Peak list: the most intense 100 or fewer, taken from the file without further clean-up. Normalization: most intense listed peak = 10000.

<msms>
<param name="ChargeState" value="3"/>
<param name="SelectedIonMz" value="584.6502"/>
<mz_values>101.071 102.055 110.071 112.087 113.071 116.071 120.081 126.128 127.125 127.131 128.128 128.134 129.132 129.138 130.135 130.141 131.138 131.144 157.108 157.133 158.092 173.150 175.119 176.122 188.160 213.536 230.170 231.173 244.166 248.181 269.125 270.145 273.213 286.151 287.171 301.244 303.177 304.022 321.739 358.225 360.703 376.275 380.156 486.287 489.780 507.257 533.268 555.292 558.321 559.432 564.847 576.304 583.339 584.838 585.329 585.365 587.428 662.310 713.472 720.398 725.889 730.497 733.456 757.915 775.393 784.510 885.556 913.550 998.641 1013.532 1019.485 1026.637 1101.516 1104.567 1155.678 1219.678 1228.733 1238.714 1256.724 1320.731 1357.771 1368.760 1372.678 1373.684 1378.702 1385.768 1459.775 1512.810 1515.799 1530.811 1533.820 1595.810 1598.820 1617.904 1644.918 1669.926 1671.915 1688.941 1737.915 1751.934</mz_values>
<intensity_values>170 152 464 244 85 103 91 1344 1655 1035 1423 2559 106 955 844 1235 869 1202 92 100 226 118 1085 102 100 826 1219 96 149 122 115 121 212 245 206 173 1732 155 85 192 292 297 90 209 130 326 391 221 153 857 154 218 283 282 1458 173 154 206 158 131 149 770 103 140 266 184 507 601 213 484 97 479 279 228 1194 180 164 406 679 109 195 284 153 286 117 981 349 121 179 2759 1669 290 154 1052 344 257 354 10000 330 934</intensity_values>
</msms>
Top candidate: (+229.16)-K(+229.16)M(+15.99)NELETEQR
Chance of being right: 90%
Chemical formula: C67[13C]8H128N18[15N]2O25S; Calculated mass: 1750.9289 Da; Precursor error: -0.1 ppm; Bonds covered: 7 of 9; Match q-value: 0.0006; Protein match: Protein Hook homolog 1 (HOOK1, Q9UJC3); Precursor neutral mass: 1750.929 Da
Assigned peaks:
175.119 y1
303.177 y2
533.268 y4
662.310 y5
775.393 y6
587.428 b1
1219.678 b6
1320.731 b7
157.108 y1-18
158.092 y1-17
286.151 y2-17
1101.516 y9-64
784.510 b3-64
913.550 b4-64
1026.637 b5-64
1155.678 b6-64
1256.724 b7-64
1385.768 b8-64
559.432 a1
1751.934 prec
101.071 imm Q
102.055 imm E
112.087 imm R-17
230.170 whole tag
126.128 tag reporter
127.125 tag reporter
127.131 tag reporter
128.128 tag reporter
128.134 tag reporter
129.132 tag reporter
129.138 tag reporter
130.135 tag reporter
130.141 tag reporter
131.138 tag reporter
131.144 tag reporter
176.122 y1 isotope
231.173 whole tag isotope

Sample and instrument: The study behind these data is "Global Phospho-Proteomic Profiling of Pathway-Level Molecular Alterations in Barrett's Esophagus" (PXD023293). Organism of origin: Homo sapiens. Sample details: material: esophageal biopsy; multiplexed: Barrett's esophagus, paired adjacent normal and non-Barrett's control biopsies. Protease: trypsin. Tandem mass spectra were obtained on Q Exactive HF-X. The software merged each recognised isotope cluster into one peak at charge 1.